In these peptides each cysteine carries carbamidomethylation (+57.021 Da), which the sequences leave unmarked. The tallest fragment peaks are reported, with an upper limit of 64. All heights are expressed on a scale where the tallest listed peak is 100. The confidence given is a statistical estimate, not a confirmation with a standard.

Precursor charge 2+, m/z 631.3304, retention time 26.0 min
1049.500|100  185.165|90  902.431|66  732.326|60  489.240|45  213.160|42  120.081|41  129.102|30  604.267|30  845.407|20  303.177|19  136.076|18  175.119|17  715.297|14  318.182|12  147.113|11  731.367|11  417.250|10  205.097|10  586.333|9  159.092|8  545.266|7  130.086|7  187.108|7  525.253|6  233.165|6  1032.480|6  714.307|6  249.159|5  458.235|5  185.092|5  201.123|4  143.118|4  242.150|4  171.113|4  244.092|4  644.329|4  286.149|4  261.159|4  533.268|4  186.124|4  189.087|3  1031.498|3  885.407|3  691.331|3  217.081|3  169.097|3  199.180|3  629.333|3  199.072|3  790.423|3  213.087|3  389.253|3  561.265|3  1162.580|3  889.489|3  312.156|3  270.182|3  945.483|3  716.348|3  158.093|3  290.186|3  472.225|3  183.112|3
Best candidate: VIFGIQDGEQR (prob. 0.99)
Formula: C55H88N16O18; Share of listed intensity explained: 76%; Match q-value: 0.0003; Protein match: Complement C3 (C3, P01024); Protein positions: 271-281; Protein's organism: Homo sapiens; Cleavage: one end was not made by the enzyme; Order taken from the database: G8-E9
Ions assigned:
  1049.500 y9
  185.165 a2
  902.431 y8
  732.326 y6
  489.240 y4
  213.160 b2
  120.081 F immonium
  604.267 y5
  845.407 y7
  303.177 y2
  175.119 y1
  715.297 y6-NH3
  318.182 int IFG
  417.250 b4
  205.097 int FG
  525.253 y9++
  233.165 int IF-CO
  1032.480 y9-NH3
  143.118 int GI-CO
  242.150 int IQ
  171.113 int GI
  244.092 int QD
  286.149 y2-NH3
  261.159 int IF
  1031.498 y9-H2O
  885.407 y8-NH3
  389.253 a4
  1162.580 y10
  158.093 y1-NH3

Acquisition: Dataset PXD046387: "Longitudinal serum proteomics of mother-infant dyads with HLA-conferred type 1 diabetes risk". The sample is from Homo sapiens. Digestion enzyme: trypsin. Which instrument and fragmentation? Q Exactive HF and HCD.